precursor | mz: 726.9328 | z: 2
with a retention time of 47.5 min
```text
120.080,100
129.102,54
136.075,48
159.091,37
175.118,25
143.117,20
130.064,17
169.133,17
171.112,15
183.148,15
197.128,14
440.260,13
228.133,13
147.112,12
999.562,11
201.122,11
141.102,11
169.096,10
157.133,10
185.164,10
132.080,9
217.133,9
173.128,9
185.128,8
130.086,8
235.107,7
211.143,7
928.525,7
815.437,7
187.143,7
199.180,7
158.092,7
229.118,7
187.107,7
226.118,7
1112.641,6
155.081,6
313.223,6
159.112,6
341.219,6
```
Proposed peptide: GLGLLALDLFPPAR
Match probability: 99%
Lower-ranked matches: none in contention
Modifications: none
Molecular formula: C69H113N17O17
Precursor mass error: +0.7 ppm
Share of listed intensity explained: 39%
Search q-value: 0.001
Precursor neutral mass: 1451.851 Da
Order taken from the database: G1-L2, D8-F10, P11-A13
Peak assignments:
175.118 → y1
440.260 → y4
815.437 → y7
928.525 → y8
999.562 → y9
1112.641 → y10
171.112 → b2
228.133 → b3
341.219 → b4
158.092 → y1-NH3
143.117 → a2
313.223 → a4
120.080 → imm(F)

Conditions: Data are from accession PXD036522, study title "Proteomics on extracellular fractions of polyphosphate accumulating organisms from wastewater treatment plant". Proteolysis: trypsin. MS/MS on Q Exactive, fragmentation by HCD.